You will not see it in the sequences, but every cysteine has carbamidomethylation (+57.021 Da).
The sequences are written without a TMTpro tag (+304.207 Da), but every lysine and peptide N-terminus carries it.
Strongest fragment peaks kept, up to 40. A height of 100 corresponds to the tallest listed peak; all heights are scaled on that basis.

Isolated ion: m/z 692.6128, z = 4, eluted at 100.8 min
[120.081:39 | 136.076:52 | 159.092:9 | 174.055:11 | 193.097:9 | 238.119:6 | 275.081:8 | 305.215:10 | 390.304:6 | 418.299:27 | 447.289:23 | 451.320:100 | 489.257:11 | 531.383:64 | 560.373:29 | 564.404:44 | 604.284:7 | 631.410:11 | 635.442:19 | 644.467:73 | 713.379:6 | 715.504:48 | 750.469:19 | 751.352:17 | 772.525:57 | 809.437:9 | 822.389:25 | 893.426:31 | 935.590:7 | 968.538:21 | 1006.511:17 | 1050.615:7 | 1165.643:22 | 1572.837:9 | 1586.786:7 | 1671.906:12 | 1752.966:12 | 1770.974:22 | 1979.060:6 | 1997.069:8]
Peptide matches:
1. LLLAGYDDFNCNVW[+31.9898]DALK: 0.90
Modifications: dioxidation on W14
Error: +1.3 ppm
Intensity explained: 70%
Cleavages seen: 14 of 17
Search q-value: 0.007
Observed mass: 2766.422 Da
Identified fragments:
imm. F 120.08
imm. Y 136.08
imm. W 159.09
int. NC 275.08
intact tag 305.22
a1 390.30
b1 418.30
y1 451.32
b2 531.38
y2 564.40
y3 635.44
b3 644.47
b4 715.50
y4 750.47
b5 772.53
b6 935.59
y5 968.54
b7 1050.62
b8 1165.64
b11 1586.79

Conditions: Species sampled: Rattus norvegicus. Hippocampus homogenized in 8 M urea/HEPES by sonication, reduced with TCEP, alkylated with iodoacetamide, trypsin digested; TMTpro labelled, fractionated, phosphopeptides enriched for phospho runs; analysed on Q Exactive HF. Experimental condition: material: hippocampus; time: young adult (8 weeks old at start); tmt mix: ethanol gavage and water gavage rats; fraction: 10. Peptides were generated by digestion with trypsin. The peptides were measured on Q Exactive HF.